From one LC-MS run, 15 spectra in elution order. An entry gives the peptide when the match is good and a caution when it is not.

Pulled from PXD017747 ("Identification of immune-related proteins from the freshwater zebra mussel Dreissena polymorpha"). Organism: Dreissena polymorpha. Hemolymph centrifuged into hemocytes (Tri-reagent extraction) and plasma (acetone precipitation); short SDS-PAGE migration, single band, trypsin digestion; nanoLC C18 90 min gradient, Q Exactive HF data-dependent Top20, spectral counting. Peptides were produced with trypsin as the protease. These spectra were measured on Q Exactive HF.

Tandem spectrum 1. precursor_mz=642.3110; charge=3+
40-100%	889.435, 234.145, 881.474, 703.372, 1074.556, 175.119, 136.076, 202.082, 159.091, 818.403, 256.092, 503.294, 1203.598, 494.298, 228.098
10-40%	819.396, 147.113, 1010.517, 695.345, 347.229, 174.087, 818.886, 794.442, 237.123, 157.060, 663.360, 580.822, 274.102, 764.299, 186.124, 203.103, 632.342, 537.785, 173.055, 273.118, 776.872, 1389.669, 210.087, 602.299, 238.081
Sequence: MRTEMDRNNINFNIR picked at isotope +1
Certainty: uncertain, 55%
Close rivals: MRTEMDRN[Deamidated]NINFNIR - outside chance, 5%
The extra dalton could be deamidation or an isotope peak.
Measured neutral mass: 1923.911 Da (M+1 peak)
Fragment assignments for the leading candidate:
175.119 y1
580.822 y9^2
663.360 y5
695.345 y11-NH3^2
764.299 b6
818.886 y13^2
1389.669 y11-NH3

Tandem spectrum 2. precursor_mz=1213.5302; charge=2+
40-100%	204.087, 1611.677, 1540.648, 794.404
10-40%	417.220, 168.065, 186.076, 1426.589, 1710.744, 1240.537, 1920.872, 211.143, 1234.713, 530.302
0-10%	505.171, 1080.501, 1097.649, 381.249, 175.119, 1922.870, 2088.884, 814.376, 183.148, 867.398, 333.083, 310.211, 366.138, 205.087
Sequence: AC[Carbamidomethyl]GDTPLVANGEC[Carbamidomethyl]GGGDYTIGANR picked at isotope +1
Certainty: probable, 90%
Close rivals: none
Formula: C97H153N31O38S2
Cleavages seen: 11 of 23
Measured neutral mass: 2425.046 Da (M+1 peak)
Fragment assignments:
175.119 y1
183.148 internal PL-CO
211.143 internal PL
310.211 internal PLV
333.083 internal C[Carbamidomethyl]GD
381.249 internal PLVA
417.220 y4
505.171 b5
530.302 y5
794.404 y7
814.376 b8
867.398 b9-H2O
1080.501 y11
1240.537 y12
1426.589 y14
1540.648 y15
1611.677 y16
1710.744 y17
1920.872 y19

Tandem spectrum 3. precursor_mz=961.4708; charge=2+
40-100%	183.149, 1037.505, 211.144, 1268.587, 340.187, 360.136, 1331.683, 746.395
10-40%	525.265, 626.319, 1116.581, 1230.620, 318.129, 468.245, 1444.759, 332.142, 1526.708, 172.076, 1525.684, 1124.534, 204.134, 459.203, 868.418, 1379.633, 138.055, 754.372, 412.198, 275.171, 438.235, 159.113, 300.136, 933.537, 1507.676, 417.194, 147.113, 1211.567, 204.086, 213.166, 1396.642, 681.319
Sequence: SVPIEQGSSPWQTSYAGK
Certainty: secure, 99%
Close rivals: none
Formula: C85H128N22O29
Cleavages seen: 14 of 17
Measured neutral mass: 1920.927 Da
Fragment assignments:
147.113 y1
159.113 a2
204.134 y2
275.171 y3
340.187 internal PIE
412.198 internal PWQ
438.235 y4
468.245 internal PIEQ
525.265 y5
626.319 y6
754.372 y7
868.418 y16^2
1037.505 y9
1124.534 y10
1211.567 y11
1268.587 y12
1396.642 y13
1507.676 y14-H2O
1525.684 y14

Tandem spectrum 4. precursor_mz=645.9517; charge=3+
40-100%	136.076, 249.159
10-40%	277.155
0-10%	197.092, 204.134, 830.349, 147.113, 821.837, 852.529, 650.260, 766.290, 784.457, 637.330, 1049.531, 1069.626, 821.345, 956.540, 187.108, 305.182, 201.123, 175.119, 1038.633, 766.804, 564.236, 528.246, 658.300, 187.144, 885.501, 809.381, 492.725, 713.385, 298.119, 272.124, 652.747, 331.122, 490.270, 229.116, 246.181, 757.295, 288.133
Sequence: YILDNQNLDGDFANTGK, carrying a potassium ion in place of a proton (+37.956 Da) at an undetermined site
Certainty: uncertain, 40%
Close rivals: none
Measured neutral mass: 1934.833 Da
Fragment assignments:
136.076 Y immonium
147.113 y1
187.108 y2-NH3
201.123 internal LD-CO
204.134 y2
229.116 internal LD
249.159 a2
277.155 b2
305.182 y3
637.330 y6
809.381 y8
821.345 y15-H2O^2
821.837 y15-NH3^2
830.349 y15^2

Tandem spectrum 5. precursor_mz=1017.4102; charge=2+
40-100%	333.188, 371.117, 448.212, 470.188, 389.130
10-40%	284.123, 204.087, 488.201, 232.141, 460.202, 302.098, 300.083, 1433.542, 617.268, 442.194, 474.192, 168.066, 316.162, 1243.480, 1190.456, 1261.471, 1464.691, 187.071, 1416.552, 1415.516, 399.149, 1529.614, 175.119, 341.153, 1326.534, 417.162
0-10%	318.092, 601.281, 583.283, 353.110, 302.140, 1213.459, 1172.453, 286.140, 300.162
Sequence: ADDSVLGDAGGYSC[Carbamidomethyl]W[Dioxidation]DTGR
Certainty: favoured, 80%
Close rivals: none
Measured neutral mass: 2032.806 Da
Fragment assignments:
175.119 y1
187.071 b2
232.141 y2
286.140 internal LGD
300.083 internal DDS-H2O
302.098 b3
316.162 y3-NH3
318.092 internal DDS
333.188 y3
371.117 b4-H2O
389.130 b4
417.162 internal DDSV
448.212 y4
460.202 a5
470.188 b5-H2O
488.201 b5
601.281 b6
1172.453 y10-H2O
1190.456 y10
1243.480 y11-H2O
1415.516 y13-H2O
1433.542 y13
1529.614 y14-NH3

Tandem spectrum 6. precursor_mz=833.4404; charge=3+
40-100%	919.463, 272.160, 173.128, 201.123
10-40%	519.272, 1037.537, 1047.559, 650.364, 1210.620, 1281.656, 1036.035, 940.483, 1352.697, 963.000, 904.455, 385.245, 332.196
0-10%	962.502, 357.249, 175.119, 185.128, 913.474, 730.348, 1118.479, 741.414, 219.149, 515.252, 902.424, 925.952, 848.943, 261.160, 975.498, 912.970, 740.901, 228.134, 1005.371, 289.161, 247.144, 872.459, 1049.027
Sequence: unassigned
Measured neutral mass: 2497.299 Da

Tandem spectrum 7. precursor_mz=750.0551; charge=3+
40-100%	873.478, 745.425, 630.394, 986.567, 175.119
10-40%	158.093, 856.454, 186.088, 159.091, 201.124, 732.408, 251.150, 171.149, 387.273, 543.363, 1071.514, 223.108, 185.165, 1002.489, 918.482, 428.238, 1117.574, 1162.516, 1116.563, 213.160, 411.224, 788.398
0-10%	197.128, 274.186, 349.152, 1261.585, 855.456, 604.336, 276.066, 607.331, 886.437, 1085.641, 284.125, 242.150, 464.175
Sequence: NAYDKPVVDC[Carbamidomethyl]VIQDSGVLVR picked at isotope +1
Certainty: secure, 99%
Close rivals: none
Formula: C97H159N27O32S
Cleavages seen: 14 of 19
Measured neutral mass: 2247.143 Da (M+1 peak)
Fragment assignments:
158.093 a2
175.119 y1
185.165 internal VI-CO
186.088 b2
197.128 internal PV
213.160 internal VI
242.150 internal IQ
274.186 y2
276.066 internal DC[Carbamidomethyl]
349.152 b3
387.273 y3
411.224 internal PVVD
428.238 y8-H2O^2
464.175 b4
543.363 y5
630.394 y6
745.425 y7
788.398 b7
855.456 y8-H2O
856.454 y8-NH3
873.478 y8
986.567 y9
1002.489 b9
1085.641 y10
1162.516 b10
1261.585 b11

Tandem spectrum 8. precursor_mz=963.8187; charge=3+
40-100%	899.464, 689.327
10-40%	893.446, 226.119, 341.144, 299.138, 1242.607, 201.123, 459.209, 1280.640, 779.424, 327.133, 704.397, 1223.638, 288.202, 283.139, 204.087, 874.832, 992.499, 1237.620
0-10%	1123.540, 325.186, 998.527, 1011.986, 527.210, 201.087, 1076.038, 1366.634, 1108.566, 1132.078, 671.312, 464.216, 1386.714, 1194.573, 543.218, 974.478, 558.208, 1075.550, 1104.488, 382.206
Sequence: YYAEVLKEVAQDLEESKYQNAELR picked at isotope +1
Certainty: probable, 90%
Close rivals: none
Formula: C128H198N32O44
Cleavages seen: 9 of 23
Measured neutral mass: 2888.434 Da (M+1 peak)
Fragment assignments:
288.202 y2
299.138 a2
327.133 b2
459.209 internal LEES
527.210 b4
893.446 y7
1075.550 y18^2
1108.566 y9
1132.078 y19^2
1237.620 y10
1366.634 y11

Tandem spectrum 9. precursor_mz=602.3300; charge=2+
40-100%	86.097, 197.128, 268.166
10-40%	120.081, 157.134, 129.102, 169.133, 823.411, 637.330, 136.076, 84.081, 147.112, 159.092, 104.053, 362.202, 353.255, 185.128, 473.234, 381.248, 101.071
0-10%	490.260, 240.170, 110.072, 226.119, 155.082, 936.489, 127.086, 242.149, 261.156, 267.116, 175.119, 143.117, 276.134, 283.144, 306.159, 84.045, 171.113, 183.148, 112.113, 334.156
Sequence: [Delta:H(2)C(2)]-LGAIWFQTNK
Certainty: probable, 90%
Close rivals: none
Cleavages seen: 8 of 9
Measured neutral mass: 1202.645 Da
Fragment assignments:
84.045 Q-NH3 immonium
84.081 K-NH3 immonium
86.097 L/I immonium
101.071 Q immonium
112.113 a1
120.081 F immonium
129.102 y1-H2O
147.112 y1
157.134 internal AI-CO
159.092 W immonium
169.133 a2
185.128 internal AI
197.128 b2
240.170 a3
242.149 internal GAI
261.156 y2
268.166 b3
276.134 internal FQ
306.159 internal WF-CO
334.156 internal WF
353.255 a4
362.202 y3
381.248 b4
473.234 y4-NH3
490.260 y4
637.330 y5
823.411 y6
936.489 y7

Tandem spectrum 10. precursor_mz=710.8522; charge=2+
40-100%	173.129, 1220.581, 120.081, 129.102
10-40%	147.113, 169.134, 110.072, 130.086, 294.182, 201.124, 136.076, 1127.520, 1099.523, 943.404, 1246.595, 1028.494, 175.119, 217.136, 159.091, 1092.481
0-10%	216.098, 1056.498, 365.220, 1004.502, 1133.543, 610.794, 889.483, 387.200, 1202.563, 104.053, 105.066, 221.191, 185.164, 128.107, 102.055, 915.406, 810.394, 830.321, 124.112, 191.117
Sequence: SISEDEFLIAFK with a sodium ion in place of a proton (+21.982 Da); the site is not settled
Certainty: probable, 90%
Close rivals: none
Measured neutral mass: 1419.690 Da
Fragment assignments:
102.055 E immonium
120.081 F immonium
129.102 y1-H2O
130.086 y1-NH3
147.113 y1
173.129 a2
201.124 b2
294.182 y2
365.220 y3
610.794 y10^2
830.321 b7
915.406 a8
943.404 b8
1004.502 y8
1028.494 a9
1056.498 b9
1099.523 a10
1127.520 b10
1133.543 y9
1202.563 y10-H2O
1220.581 y10

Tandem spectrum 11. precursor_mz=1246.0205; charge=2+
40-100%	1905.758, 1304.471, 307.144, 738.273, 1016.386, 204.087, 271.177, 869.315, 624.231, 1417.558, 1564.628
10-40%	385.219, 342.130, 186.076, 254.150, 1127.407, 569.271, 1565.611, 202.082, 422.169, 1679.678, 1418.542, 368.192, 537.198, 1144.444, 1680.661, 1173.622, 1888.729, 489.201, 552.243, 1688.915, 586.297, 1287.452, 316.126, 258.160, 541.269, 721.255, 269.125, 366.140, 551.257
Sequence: VK[Carbamyl]NSNPEDFLC[Carbamidomethyl]QFMNSDDC[Carbamidomethyl]K
Certainty: probable, 90%
Close rivals: none
Formula: C102H155N29O38S3
Cleavages seen: 14 of 19
Measured neutral mass: 2490.026 Da
Fragment assignments:
202.082 internal NS
254.150 b2-NH3
271.177 b2
307.144 y2
316.126 internal NSN
342.130 internal PED
368.192 b3-NH3
385.219 b3
422.169 y3
489.201 internal PEDF
537.198 y4
569.271 b5-NH3
586.297 b5
624.231 y5
721.255 y6-NH3
738.273 y6
869.315 y7
1016.386 y8
1127.407 y9-NH3
1144.444 y9
1287.452 y10-NH3
1304.471 y10
1417.558 y11
1564.628 y12
1888.729 y15-NH3
1905.758 y15

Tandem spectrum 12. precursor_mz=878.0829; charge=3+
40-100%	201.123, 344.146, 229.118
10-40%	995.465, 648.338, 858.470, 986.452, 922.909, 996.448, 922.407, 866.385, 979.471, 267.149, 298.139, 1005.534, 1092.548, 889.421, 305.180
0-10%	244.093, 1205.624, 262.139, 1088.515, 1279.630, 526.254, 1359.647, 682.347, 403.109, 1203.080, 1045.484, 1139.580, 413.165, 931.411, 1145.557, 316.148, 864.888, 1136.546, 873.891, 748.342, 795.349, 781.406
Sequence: DLDLSVPDYQKDIILAEQFEDK and a calcium ion in place of two protons (+37.947 Da), position not fixed by the fragments
Certainty: probable, 90%
Close rivals: none
Measured neutral mass: 2631.227 Da
Fragment assignments:
201.123 a2
229.118 b2
262.139 y2
316.148 a3
344.146 b3
526.254 b5-H2O
795.349 y6
866.385 y7
889.421 y14^2
979.471 y8
986.452 y16-H2O^2
995.465 y16^2
1088.515 y18^2
1092.548 y9
1136.546 y19-NH3^2
1205.624 y10

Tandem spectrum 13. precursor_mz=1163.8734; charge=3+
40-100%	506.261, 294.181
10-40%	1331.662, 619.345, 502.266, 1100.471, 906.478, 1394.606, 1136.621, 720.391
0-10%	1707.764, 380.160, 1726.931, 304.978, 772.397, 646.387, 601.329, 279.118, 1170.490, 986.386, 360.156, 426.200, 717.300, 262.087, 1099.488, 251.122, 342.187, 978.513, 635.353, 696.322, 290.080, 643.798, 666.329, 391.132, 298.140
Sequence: MFTC[Carbamidomethyl]EPGYLAVGNPMITC[Carbamidomethyl]NPEAQWTLPDFK picked at isotope +2
Certainty: favoured, 70%
Close rivals: MFTC[Carbamidomethyl]EPGYLAVGNPMITC[Carbamidomethyl]N[Deamidated]PEAQWTLPDFK picked at isotope +1 - outside chance, 15%
The extra dalton could be deamidation or an isotope peak.
Measured neutral mass: 3488.598 Da (M+2 peak)
Fragment assignments for the leading candidate:
251.122 a2
262.087 internal TC[Carbamidomethyl]
279.118 b2
290.080 internal C[Carbamidomethyl]E
294.181 y2
298.140 internal PEA
342.187 internal PMI
360.156 internal PDF
380.160 b3
426.200 internal PEAQ
502.266 internal PGYLA
506.261 y4
601.329 y5-H2O
619.345 y5
666.329 y11^2
717.300 internal PMITC[Carbamidomethyl]N
720.391 y6
906.478 y7
986.386 b8
1170.490 b10
1331.662 y11

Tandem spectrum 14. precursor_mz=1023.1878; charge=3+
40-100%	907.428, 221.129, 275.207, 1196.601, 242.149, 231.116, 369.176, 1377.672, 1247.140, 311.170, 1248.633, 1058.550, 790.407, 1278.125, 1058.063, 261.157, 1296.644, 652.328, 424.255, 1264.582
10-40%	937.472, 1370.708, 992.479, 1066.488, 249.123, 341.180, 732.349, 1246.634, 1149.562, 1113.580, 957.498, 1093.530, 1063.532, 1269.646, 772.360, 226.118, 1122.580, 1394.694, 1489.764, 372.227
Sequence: ALGASLPAGSSLMQMYLQK[Carbamidomethyl]AMAGMDLINK
Certainty: uncertain, 40%
Close rivals: none
Measured neutral mass: 3066.542 Da
Fragment assignments:
242.149 b3
261.157 y2
790.407 y7
992.479 y9
1063.532 y10
1248.633 y11
1278.125 y23^2
1489.764 y13

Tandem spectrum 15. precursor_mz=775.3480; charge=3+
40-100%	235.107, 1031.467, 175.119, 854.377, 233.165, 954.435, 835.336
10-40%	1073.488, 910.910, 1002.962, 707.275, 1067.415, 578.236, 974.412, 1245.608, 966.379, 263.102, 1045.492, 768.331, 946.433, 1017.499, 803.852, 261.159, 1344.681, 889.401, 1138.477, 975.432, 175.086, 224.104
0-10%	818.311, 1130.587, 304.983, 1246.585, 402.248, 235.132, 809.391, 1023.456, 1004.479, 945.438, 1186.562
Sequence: no reliable match
Measured neutral mass: 2323.022 Da